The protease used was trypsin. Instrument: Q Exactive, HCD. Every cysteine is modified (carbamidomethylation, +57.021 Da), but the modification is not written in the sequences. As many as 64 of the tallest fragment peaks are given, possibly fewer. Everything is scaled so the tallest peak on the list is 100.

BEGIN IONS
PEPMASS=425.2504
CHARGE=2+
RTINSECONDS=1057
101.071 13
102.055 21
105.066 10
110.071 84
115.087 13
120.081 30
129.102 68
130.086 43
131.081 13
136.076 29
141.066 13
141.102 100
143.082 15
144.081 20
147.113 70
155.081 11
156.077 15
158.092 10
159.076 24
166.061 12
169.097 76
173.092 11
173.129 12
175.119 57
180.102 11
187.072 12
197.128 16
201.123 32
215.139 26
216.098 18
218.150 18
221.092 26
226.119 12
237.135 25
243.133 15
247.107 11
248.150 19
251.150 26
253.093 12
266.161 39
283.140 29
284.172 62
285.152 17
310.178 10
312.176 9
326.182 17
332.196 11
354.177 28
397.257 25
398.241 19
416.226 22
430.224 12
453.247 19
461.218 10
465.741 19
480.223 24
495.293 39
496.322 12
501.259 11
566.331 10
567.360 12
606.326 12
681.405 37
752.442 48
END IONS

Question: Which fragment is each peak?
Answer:
mz,ion
110.07,imm H
129.10,y1-H2O
130.09,y1-NH3
141.10,a2
147.11,y1
169.10,b2
251.15,int(LH)
266.16,y2-H2O
283.14,b3
284.17,y2
326.18,a4
354.18,b4
397.26,y3
398.24,int(NAVL)
453.25,b5
496.32,y4
566.33,b6
567.36,y5
681.41,y6
752.44,y7

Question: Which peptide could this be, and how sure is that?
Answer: PANAVLHK (fairly confident); alternatively GAPLNIHK (doubtful)

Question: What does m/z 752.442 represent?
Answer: The ion observed at m/z 752.442 is y7. It represents the last 7 residues (ANAVLHK), charge 1+.

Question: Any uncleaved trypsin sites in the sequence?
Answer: None.

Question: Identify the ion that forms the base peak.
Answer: Assignment for m/z 141.102: a2, i.e. the first 2 residues (PA), charge 1+, minus CO.

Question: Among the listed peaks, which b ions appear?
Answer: b2, b3, b4, b5 and b6.